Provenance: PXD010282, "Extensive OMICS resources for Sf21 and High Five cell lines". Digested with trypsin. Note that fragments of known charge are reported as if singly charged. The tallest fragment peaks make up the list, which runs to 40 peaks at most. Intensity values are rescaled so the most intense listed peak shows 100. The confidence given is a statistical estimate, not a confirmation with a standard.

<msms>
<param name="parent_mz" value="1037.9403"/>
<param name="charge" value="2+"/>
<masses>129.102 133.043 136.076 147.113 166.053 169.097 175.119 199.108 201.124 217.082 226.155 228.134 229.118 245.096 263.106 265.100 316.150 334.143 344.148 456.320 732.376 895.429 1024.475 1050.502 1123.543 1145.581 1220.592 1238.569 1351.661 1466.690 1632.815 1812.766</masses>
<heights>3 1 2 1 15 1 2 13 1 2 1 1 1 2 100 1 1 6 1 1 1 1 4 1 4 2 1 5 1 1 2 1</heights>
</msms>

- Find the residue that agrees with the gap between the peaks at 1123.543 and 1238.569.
  The spacing of 115.026 matches aspartate (D), whose residue mass is 115.027.

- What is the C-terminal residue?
  M, methionine.

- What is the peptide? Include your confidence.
  KPYTQNYEVDLDDC[+57.0215]APM[+15.9949]
Match probability: 0.98
Other candidates: none

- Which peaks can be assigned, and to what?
  263.106: y2, 166.053: y1, 199.108: y2-CH4SO, 334.143: y3, 1238.569: b10, 1024.475: b8, 1123.543: b9, 136.076: immonium Y, 245.096: y2-H2O, 1812.766: b15, 169.097: int AP, 229.118: int EV, 201.124: int EV-CO, 895.429: b7, 1351.661: b11, 226.155: b2, 1466.690: b12, 133.043: immonium C(cam)

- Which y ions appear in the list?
  y1, y2 and y3.

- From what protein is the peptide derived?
  Succinate dehydrogenase [ubiquinone] iron-sulfur subunit, mitochondrial (LOC118270413, A0A9R0EL03, Spodoptera frugiperda), residues 43 to 59; number of other genes with the same peptide: 2.

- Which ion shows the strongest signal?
  The signal at m/z 263.106 is annotated y2: the last 2 residues (PM), charge 1+.

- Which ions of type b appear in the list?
  b2, b7, b8, b9, b10, b11, b12 and b15.